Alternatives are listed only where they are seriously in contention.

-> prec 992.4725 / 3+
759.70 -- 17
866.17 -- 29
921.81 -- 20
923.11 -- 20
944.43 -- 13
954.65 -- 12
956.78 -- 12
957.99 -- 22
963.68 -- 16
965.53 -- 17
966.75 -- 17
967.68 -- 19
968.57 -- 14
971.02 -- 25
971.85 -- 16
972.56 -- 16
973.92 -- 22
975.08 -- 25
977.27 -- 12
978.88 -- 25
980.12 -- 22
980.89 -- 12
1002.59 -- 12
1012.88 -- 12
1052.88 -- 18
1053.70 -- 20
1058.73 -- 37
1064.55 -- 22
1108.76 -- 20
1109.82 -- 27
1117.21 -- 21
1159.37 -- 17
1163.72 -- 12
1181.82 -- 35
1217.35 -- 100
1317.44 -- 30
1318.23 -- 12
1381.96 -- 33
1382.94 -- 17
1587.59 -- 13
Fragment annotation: y16^2 866.17, y17^2 923.11, y26^3 954.65, b17^2 956.78, b9 1002.59, y19^2 1052.88, y10 1064.55, y20^2 1117.21, y11 1163.72, y21^2 1181.82, y22^2 1217.35, y24^2 1317.44, y25^2 1381.96
Possible peptides:
  NVESIAEQMENPDLKNVGSSTGEKNER, probability 90%
Modifications: none; Theoretical neutral mass: 2974.3938 Da; Share of listed intensity explained: 41%; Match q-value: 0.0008; Measured neutral mass: 2974.396 Da; Order not shown by the fragments: S4-I5, P12-N16, G18-R27

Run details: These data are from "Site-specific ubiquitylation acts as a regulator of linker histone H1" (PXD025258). Sample details: method: intact protein mass, micrOTOF II ESI-TOF. The proteins had been digested by trypsin. The fragmentation method was CID. Fragment masses are of low resolution, good to about 0.5 m/z.